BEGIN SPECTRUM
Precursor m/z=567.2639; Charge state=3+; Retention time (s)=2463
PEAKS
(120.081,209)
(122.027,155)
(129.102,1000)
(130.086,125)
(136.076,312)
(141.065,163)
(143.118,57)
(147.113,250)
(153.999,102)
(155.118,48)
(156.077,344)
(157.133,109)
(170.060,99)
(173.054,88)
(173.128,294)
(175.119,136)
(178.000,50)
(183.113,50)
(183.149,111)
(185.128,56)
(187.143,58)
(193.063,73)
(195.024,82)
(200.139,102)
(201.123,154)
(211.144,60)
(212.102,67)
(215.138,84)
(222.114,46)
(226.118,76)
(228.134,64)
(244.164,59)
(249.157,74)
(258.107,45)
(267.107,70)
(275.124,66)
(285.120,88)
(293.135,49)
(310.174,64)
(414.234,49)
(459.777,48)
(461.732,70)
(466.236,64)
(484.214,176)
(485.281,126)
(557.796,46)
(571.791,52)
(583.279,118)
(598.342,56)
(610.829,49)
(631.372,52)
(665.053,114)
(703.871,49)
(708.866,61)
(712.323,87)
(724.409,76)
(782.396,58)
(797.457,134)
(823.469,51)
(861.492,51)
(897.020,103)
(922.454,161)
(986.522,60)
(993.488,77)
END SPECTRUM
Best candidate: C[+119.0041]AADVKAPLEVAQEH (85%); alternatively something unlisted (15%)
Modified residues: cysteinylation on C1
Elemental formula: C70H114N20O25S2
Theoretical neutral mass: 1698.7705 Da
Mass error: -0.4 ppm
Share of listed intensity explained: 19%
Bond coverage: 9 of 14
Species: Homo sapiens
Neutral mass: 1698.770 Da
Order taken from the database: C1-A2, A3-D4, V5-K6, P8-L9, A12-Q13
Matched peaks:
156.077  y1
195.024  a1
267.107  y2-H2O
285.120  y2
461.732  y8++
484.214  y4
583.279  y5
610.829  y11++
703.871  y13++
712.323  y6
922.454  y8
993.488  y9

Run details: The analysed material came from Homo sapiens. Recorded for this sample: strain: HEK293; material: cell lysate; extract: GFP-Trap affinity pull-down. Protease: trypsin. Acquisition: HCD on Q Exactive HF-X.